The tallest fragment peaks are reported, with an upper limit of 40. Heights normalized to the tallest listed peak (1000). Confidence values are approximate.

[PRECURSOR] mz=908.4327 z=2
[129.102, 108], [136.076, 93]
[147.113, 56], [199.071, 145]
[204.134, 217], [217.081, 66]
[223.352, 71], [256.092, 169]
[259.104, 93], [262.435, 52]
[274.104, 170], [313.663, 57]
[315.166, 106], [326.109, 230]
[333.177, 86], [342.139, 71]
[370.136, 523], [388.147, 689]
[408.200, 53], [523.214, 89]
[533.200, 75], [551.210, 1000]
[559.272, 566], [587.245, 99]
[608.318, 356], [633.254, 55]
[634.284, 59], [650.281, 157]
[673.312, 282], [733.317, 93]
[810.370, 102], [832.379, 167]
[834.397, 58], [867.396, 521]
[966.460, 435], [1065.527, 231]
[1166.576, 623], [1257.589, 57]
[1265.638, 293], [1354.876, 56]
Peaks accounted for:
* 551.210 = b5
* 388.147 = b4
* 1166.576 = y11
* 559.272 = y5
* 370.136 = b4-H2O
* 867.396 = y8
* 966.460 = y9
* 1265.638 = y12
* 673.312 = y6
* 1065.527 = y10
* 204.134 = y2
* 274.104 = b3
* 256.092 = b3-H2O
* 832.379 = b8-H2O
* 650.281 = b6
* 199.071 = b2-H2O
* 129.102 = y1-H2O
* 315.166 = y3-H2O
* 810.370 = y7
* 733.317 = b7-H2O
* 136.076 = immonium Y
* 259.104 = internal SGN
* 523.214 = a5
* 333.177 = y3
* 533.200 = b5-H2O
* 217.081 = b2
* 1257.589 = b12
* 147.113 = y1
* 633.254 = b6-NH3
* 408.200 = internal VGHN
Peptide call: (+27.99)-TSGNYVTVVGHNPEEGK (80%); else TS(+27.99)GNYVTVVGHNPEEGK (5%)
Precursor neutral mass: 1814.851 Da

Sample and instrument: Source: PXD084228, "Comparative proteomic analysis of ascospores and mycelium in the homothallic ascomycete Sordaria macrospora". Taxon: Sordaria macrospora. Experimental condition: genotype: wild type; medium: SWG medium. Proteins were digested with trypsin. MS instrument: Q Exactive HF | fragmentation: HCD.